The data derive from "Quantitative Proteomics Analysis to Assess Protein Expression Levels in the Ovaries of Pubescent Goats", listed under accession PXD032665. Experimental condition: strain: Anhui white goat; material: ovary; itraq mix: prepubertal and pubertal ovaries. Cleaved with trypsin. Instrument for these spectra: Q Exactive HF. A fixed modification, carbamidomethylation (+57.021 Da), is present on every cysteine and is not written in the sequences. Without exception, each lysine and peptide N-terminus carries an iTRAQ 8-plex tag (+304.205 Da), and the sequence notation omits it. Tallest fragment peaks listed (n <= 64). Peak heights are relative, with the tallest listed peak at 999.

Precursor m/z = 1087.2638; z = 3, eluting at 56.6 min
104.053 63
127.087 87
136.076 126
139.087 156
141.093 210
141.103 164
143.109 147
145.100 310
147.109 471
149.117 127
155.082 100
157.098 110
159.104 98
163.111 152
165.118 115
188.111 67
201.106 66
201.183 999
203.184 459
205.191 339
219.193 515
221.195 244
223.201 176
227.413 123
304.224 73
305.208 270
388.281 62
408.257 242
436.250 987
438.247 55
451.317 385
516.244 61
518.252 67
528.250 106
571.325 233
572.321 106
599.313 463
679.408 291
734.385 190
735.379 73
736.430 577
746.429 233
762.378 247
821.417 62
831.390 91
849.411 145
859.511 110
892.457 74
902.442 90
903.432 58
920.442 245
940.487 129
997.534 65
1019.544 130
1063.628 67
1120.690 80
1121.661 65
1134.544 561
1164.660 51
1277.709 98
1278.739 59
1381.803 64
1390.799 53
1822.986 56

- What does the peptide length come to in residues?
  21 residues.

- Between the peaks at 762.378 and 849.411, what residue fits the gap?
  The spacing of 87.033 matches serine (S), whose residue mass is 87.032.

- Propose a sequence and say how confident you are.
  MYYSAVDPTKDIFTGLIGPMK - almost certain

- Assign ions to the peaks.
  104.053 (immonium M), 127.087 (GP-28 internal), 136.076 (immonium Y), 155.082 (GP internal), 408.257 (a1), 436.250 (b1), 451.317 (y1), 571.325 (a2), 599.313 (b2), 679.408 (y3), 734.385 (a3), 736.430 (y4), 746.429 (DPTK internal), 762.378 (b3), 821.417 (a4), 831.390 (b4-18), 849.411 (b4), 859.511 (PTKDI internal), 892.457 (a5), 902.442 (b5-18), 920.442 (b5), 940.487 (b11^2+), 1063.628 (y14^2+), 1134.544 (b7)

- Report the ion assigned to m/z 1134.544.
  m/z 1134.544 is due to b7, that is, the first 7 residues (MYYSAVD), charge 1+.

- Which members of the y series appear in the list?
  y1, y3, y4 and y14.

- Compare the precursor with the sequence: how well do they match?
  Calculated m/z 1087.2673 implies an error of -3.2 ppm.